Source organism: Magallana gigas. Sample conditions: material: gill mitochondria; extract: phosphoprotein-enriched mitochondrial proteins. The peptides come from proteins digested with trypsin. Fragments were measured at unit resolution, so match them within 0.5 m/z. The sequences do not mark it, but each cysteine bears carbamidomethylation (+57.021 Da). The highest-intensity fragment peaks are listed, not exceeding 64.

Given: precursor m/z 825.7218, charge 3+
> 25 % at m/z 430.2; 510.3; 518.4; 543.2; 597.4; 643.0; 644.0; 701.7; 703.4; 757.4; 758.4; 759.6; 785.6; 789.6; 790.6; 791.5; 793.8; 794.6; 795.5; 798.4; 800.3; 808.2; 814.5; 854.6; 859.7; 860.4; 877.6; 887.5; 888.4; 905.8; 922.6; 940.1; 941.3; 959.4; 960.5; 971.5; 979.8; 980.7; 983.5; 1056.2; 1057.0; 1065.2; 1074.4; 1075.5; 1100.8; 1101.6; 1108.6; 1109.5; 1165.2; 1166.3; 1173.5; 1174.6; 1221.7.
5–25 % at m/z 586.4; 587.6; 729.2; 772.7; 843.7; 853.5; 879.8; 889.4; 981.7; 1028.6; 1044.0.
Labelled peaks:
mz,ion
510.3,y4
597.4,y5 +S
757.4,y6 +C
888.4,y7 +M
959.4,y8 +A
1074.4,y9 +D
1173.5,y10 +V
800.3,y14^2
843.7,y15^2 +S
922.6,y17^2 +AS
979.8,y19^2 +GG
518.4,b4
703.4,b7 +GGA
877.6,b9 +SS
701.7,b14^2
794.6,b16^2 +DA
940.1,b18^2 +MC
983.5,b19^2 +S
1065.2,b20^2 +Y
1100.8,b21^2 +A
1165.2,b22^2 +E
586.4,b12-18^2
643.0,b13-18^2
785.6,b16-18^2
1056.2,b20-18^2
758.4,y6+i
889.4,y7+i
1075.5,y9+i
1174.6,y10+i
Best hit: IYIQGGASSPQSLVDAMCSYAEK [very strong]
Modifications: only the fixed ones
Molecular formula: C106H167N27O37S2
Monoisotopic mass: 2474.1458 Da
Precursor mass error: -0.9 ppm
Intensity explained: 52%
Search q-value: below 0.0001
Observed mass: 2474.144 Da